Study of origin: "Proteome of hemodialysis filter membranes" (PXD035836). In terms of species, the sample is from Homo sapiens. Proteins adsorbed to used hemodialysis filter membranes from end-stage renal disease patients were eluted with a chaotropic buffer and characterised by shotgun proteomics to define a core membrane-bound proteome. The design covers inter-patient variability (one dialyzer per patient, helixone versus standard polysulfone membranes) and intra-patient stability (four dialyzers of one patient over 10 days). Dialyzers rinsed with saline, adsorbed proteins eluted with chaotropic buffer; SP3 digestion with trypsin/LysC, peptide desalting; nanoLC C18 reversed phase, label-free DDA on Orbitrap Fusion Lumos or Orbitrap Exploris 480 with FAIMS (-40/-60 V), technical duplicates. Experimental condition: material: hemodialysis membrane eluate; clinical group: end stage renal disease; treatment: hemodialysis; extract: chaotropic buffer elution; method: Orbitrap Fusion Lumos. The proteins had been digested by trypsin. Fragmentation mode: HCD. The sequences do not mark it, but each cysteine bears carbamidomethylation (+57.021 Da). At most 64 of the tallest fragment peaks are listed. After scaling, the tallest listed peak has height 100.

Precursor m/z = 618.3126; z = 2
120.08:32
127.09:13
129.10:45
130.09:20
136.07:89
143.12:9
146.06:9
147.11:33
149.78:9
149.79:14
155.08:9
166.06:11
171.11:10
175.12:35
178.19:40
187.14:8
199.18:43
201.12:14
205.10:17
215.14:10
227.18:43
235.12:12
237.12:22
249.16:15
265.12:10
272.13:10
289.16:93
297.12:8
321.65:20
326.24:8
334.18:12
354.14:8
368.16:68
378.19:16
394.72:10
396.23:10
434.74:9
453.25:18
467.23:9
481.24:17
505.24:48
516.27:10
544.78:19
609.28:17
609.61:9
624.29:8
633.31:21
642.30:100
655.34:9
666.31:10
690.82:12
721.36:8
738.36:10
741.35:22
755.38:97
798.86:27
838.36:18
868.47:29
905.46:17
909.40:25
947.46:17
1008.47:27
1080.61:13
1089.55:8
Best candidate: FGYILHTDNR
Probability: 99%
Lower-ranked matches: none in contention
Molecular formula: C56H82N16O16 | Precursor mass error: +1.0 ppm | Explained intensity: 53% | Backbone bonds with an ion: 8 of 9 | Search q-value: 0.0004 | Protein match: Mannan-binding lectin serine protease 1 (MASP1, P48740) | Location: 170-179 | Precursor neutral mass: 1234.611 Da | Order not fixed by the main ion series: T7-D8
Explained peaks: 175.12 -> y1, 289.16 -> y2, 505.24 -> y4, 642.30 -> y5, 321.65 -> y5++, 755.38 -> y6, 378.19 -> y6++, 868.47 -> y7, 434.74 -> y7++, 516.27 -> y8++, 544.78 -> y9++, 205.10 -> b2, 368.16 -> b3, 481.24 -> b4, 947.46 -> b8, 272.13 -> y2-NH3, 624.29 -> y5-H2O, 453.25 -> a4, 334.18 -> int(GYI), 354.14 -> int(HTD), 467.23 -> int(LHTD), 120.08 -> immonium F, 136.07 -> immonium Y
Probably co-isolated: ILVAGDSMDSVK/2 at m/z 617.82, with 147.11 -> y1, 227.18 -> b2, 326.24 -> b3, 666.31 -> y6, 838.36 -> y8, 1008.47 -> y10